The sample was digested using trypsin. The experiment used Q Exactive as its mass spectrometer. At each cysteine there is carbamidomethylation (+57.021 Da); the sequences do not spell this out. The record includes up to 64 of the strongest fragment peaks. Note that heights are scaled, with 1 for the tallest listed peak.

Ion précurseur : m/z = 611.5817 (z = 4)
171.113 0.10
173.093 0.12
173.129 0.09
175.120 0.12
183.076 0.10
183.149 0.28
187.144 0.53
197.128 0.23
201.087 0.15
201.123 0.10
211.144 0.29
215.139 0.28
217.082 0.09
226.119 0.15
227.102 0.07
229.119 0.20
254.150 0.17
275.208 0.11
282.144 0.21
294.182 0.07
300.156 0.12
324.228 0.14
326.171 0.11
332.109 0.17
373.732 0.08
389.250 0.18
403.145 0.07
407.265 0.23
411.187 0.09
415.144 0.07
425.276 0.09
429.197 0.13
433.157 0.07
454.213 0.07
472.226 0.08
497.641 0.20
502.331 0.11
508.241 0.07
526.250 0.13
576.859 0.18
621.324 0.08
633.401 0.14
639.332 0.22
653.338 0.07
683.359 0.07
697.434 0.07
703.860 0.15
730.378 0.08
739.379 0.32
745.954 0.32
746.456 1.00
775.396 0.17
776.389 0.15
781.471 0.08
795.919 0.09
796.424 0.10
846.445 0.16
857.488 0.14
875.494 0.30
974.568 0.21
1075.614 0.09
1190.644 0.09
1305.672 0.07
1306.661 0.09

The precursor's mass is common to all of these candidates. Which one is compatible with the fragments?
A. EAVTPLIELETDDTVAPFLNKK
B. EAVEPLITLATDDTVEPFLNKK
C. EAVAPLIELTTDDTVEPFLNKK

The answer is B.

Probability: 99%
Peaks accounted for: 275.208 = y2; 389.250 = y3; 502.331 = y4; 746.456 = y6; 373.732 = y6 2+; 875.494 = y7; 974.568 = y8; 1075.614 = y9; 1190.644 = y10; 1305.672 = y11; 653.338 = y11 2+; 703.860 = y12 2+; 739.379 = y13 2+; 795.919 = y14 2+; 846.445 = y15 2+; 201.087 = b2; 300.156 = b3; 429.197 = b4; 526.250 = b5; 639.332 = b6; 857.488 = y7-H2O; 730.378 = y13-H2O 2+; 183.076 = b2-H2O; 282.144 = b3-H2O; 411.187 = b4-H2O; 508.241 = b5-H2O; 621.324 = b6-H2O; 173.093 = a2; 171.113 = int. AV; 173.129 = int. TV-CO; 183.149 = int. PL-CO; 187.144 = int. IT-CO; 197.128 = int. IT-H2O; 201.123 = int. TV; 211.144 = int. PL; 215.139 = int. IT; 217.082 = int. TD; 227.102 = int. EP; 229.119 = int. VE; 324.228 = int. PLI; 326.171 = int. VEP; 332.109 = int. TDD; 403.145 = int. ATDD; 425.276 = int. PLIT; 433.157 = int. TDDT; 796.424 = y14 2+ isotope